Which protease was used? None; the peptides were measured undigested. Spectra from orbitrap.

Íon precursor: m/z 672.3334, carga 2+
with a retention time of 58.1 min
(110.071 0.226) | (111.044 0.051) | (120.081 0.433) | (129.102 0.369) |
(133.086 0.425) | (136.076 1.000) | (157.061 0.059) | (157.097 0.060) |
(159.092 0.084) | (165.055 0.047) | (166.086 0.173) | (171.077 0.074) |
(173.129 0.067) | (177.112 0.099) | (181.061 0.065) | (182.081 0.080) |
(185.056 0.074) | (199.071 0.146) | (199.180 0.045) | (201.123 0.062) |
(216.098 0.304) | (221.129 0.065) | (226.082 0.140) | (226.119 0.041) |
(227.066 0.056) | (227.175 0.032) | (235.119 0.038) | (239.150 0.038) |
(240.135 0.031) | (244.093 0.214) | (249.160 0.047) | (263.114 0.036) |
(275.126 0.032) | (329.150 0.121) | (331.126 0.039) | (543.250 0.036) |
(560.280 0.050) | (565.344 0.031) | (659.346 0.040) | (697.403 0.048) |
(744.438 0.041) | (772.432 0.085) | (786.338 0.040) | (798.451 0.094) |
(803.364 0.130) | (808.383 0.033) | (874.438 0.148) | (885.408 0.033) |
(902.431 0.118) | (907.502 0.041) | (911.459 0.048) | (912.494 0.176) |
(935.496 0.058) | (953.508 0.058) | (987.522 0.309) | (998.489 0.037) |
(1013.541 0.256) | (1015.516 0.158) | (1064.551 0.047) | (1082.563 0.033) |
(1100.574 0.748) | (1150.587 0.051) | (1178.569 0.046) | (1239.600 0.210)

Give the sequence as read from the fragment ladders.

The precursor ion at m/z 672.3334 carries charge 2+, so its neutral mass is 1342.652 Da.

y ions, from the C-terminus, starting at water plus a proton (19.018):
y1 166.086: +147.068 = F
y2 329.150: +163.064 = Y
y? 697.403: +368.253 = a gap, left open
y? 798.451: +101.048 = T
y? 912.494: +114.043 = N
y? 1013.541: +101.047 = T
y? 1100.574: +87.033 = S
The gap from the last y ion to the whole peptide (MH+) is 243.09, which corresponds to maybe D + Q, or E + N, or G + W; order not shown

b ladder, starting at 1.007 for a proton, read from the N-terminus:
b2 244.093: +243.086 = maybe D + Q, or E + N, or G + W; order not shown
b3 331.126: +87.033 = S
b? 803.364: +472.238 = a gap, left open
b? 902.431: +99.067 = V
b? 1015.516: +113.085 = L/I
MH+ - H2O - last b ion: 310.13 = maybe F + Y; order not shown

The complement of y 697.403 lies 156.10 from b 803.364: R

From these steps alone: <gap 243.086>STNTRVLYF. L = Leu or Ile.

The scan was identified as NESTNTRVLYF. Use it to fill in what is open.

243.086: NE, 243.086 by calculation
Peptide mass: 1342.652 Da (calculated).

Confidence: 99%
Annotated peaks: 120.08: immonium F, 136.08: immonium Y, 166.09: y1, 216.10: a2, 226.08: b2-H2O, 227.07: b2-NH3, 244.09: b2, 329.15: y2, 331.13: b3, 697.40: y5, 786.34: b7-NH3, 798.45: y6, 803.36: b7, 874.44: a8, 885.41: b8-NH3, 902.43: b8, 912.49: y7, 987.52: a9, 998.49: b9-NH3, 1013.54: y8, 1015.52: b9, 1082.56: y9-H2O, 1100.57: y9